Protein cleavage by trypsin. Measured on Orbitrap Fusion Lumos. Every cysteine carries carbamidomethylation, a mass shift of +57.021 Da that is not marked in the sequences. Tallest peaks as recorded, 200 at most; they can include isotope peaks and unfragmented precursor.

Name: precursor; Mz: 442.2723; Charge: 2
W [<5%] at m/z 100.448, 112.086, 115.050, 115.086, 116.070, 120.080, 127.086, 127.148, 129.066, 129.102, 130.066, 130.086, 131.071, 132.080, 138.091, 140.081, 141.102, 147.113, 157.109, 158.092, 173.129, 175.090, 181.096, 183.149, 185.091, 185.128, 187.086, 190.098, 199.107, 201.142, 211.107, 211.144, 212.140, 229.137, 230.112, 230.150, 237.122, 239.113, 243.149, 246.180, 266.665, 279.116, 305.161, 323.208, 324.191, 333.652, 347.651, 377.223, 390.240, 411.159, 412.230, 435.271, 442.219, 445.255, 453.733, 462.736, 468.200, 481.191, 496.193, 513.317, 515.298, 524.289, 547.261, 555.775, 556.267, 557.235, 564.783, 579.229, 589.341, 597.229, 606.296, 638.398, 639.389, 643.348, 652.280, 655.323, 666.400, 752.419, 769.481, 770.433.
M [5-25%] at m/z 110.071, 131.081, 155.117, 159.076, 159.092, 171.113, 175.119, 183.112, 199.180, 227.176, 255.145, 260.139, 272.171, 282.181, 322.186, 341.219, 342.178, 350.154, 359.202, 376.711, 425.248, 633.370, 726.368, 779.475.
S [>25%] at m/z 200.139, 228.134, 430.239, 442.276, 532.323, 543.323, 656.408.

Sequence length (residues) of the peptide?
Peptide length = 8 residues.

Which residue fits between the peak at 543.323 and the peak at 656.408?
The separation is 113.085, consistent with leucine or isoleucine (L/I) at residue mass 113.084.

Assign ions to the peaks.
112.086 imm R-NH3 | 131.081 internal-AS-CO | 157.109 y1-H2O+ | 158.092 y1-NH3+ | 159.076 internal-AS | 175.119 y1+ | 185.091 internal-SP | 185.128 internal-LA | 199.180 internal-LL-CO | 200.139 a2+ | 201.142 a2+ M+1 | 211.107 b2-NH3+ | 227.176 internal-LL | 228.134 b2+ | 229.137 b2+ M+1 | 255.145 y2-NH3+ | 272.171 y2+ | 323.208 b3-H2O+ | 324.191 b3-NH3+ | 341.219 b3+ | 342.178 y3-NH3+ | 359.202 y3+ | 412.230 y4-H2O+ | 430.239 y4+ | 543.323 y5+ | 638.398 y6-H2O+ | 656.408 y6+

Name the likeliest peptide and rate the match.
NLLLASPR
Est. probability: 99%
Lower-ranked matches: -